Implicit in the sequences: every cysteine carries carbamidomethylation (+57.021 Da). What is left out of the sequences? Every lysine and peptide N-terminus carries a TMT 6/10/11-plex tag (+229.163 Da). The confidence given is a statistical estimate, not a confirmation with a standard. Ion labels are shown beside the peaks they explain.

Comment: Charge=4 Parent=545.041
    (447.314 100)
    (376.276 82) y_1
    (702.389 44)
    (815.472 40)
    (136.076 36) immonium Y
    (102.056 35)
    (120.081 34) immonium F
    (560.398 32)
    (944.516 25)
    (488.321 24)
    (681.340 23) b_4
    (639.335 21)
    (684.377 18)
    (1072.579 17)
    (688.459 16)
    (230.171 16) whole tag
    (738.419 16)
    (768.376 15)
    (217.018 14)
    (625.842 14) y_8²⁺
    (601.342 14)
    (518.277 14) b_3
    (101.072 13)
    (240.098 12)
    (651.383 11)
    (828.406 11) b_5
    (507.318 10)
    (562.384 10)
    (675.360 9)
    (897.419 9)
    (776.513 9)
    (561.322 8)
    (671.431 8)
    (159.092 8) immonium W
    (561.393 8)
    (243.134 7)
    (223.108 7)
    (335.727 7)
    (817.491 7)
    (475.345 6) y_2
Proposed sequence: NSSYFVEWIPNNVK and a sodium ion in place of a proton (+21.982 Da), position not fixed by the fragments (prob. 40%)
Measured neutral mass: 2176.135 Da

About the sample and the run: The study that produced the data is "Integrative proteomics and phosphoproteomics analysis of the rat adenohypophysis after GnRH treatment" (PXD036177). This sample is of Rattus norvegicus origin. Sample conditions: material: adenohypophysis; multiplexed conditions: negative control and GnRH (gonadorelin) treated. Enzyme: trypsin. The mass spectrometer used was Q Exactive HF, with HCD as the fragmentation method.